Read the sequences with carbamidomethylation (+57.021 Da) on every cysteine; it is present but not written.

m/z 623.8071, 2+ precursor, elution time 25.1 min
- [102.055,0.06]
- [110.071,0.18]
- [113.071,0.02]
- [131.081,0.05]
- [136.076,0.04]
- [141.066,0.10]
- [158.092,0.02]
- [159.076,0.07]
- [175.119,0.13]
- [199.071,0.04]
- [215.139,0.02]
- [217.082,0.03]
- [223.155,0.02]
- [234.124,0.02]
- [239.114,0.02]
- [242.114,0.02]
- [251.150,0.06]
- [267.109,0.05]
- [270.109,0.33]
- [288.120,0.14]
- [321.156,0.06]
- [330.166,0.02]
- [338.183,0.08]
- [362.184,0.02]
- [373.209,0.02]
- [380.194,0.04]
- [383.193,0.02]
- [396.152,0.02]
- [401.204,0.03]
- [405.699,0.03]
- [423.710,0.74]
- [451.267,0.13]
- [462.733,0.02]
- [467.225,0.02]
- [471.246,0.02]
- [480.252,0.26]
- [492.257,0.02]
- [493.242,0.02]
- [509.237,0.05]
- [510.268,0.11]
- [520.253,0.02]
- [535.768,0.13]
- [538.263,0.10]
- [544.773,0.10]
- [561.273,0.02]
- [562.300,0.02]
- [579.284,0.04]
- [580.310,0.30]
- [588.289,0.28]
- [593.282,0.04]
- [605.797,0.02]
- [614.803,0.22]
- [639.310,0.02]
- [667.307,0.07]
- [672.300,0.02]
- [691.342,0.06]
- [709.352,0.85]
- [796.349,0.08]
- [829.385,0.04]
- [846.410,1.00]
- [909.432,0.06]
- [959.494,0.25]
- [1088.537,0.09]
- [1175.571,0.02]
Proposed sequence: ASELHEEIYR - secure, 99%
PTMs: none | Formula: C54H83N15O19 | Calculated monoisotopic mass: 1245.5990 Da | Share of listed intensity explained: 96% | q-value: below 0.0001 | Stretches of unproven order: none
Fragment annotation:
175.119	y(1)
338.183	y(2)
451.267	y(3)
580.310	y(4)
709.352	y(5)
846.410	y(6)
423.710	y(6)++
959.494	y(7)
480.252	y(7)++
1088.537	y(8)
544.773	y(8)++
1175.571	y(9)
588.289	y(9)++
159.076	b(2)
288.120	b(3)
401.204	b(4)
538.263	b(5)
667.307	b(6)
796.349	b(7)
909.432	b(8)
158.092	y(1)-NH3
321.156	y(2)-NH3
562.300	y(4)-H2O
691.342	y(5)-H2O
829.385	y(6)-NH3
471.246	y(7)-H2O++
535.768	y(8)-H2O++
579.284	y(9)-H2O++
141.066	b(2)-H2O
270.109	b(3)-H2O
383.193	b(4)-H2O
520.253	b(5)-H2O
131.081	a(2)
373.209	a(4)
510.268	a(5)
639.310	a(6)
614.803	precursor-H2O++
199.071	internal SE-H2O
217.082	internal SE
223.155	internal LH-CO
239.114	internal HE-CO
251.150	internal LH
267.109	internal HE
330.166	internal SEL
362.184	internal ELH-H2O
380.194	internal ELH
396.152	internal HEE
467.225	internal SELH
509.237	internal ELHE
102.055	Imm-E
110.071	Imm-H
136.076	Imm-Y

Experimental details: This sample is of Lathyrus oleraceus origin. Pea chloroplasts were lysed, and membranes were separated on discontinuous then continuous sucrose gradients. Fractions were TCA-precipitated, gel-loaded and digested in-gel with trypsin. Peptides were run by nano-LC-MS/MS on a CSH C18 column with an Orbitrap Eclipse and searched with Mascot. The sample: material: chloroplast membrane fraction; extract: sucrose gradient membrane fraction, in-gel tryptic digest. enzyme=trypsin. Note that the instrument was Orbitrap Eclipse.